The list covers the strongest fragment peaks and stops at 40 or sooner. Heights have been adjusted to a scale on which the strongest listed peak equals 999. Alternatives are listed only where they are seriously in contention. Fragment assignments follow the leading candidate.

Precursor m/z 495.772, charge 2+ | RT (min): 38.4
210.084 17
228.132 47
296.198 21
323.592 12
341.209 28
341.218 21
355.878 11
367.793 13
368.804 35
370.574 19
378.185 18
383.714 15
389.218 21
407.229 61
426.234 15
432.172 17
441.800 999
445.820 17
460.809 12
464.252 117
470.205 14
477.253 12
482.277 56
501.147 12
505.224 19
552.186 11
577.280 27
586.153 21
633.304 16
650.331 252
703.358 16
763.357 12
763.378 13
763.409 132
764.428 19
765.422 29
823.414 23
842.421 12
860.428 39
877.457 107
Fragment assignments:
y5	650.331
y6	763.409
y4	464.252
y7	877.457
y3	407.229
b2	228.132
y7-NH3	860.428
b3	341.218
y3-H2O	389.218
y5-NH3	633.304
Ranking:
1. LNIWGPYK 99%
PTMs: none
Calculated monoisotopic mass: 989.5335 Da
Protein: TonB-dependent outer membrane receptor (CCNA_01149, A0A0H3C8R7)
Location: 790-797
Species: Caulobacter vibrioides
Measured neutral mass: 989.529 Da
Order not shown by the fragments: P6-K8

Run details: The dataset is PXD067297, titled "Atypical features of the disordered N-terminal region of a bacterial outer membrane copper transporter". The sample under study is from Caulobacter vibrioides NA1000. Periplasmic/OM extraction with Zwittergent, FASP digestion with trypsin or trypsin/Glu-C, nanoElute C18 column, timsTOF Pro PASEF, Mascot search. Experimental condition: strain: NA1000; medium: PYE. Digestion protease: trypsin. Instrument used: timsTOF Pro.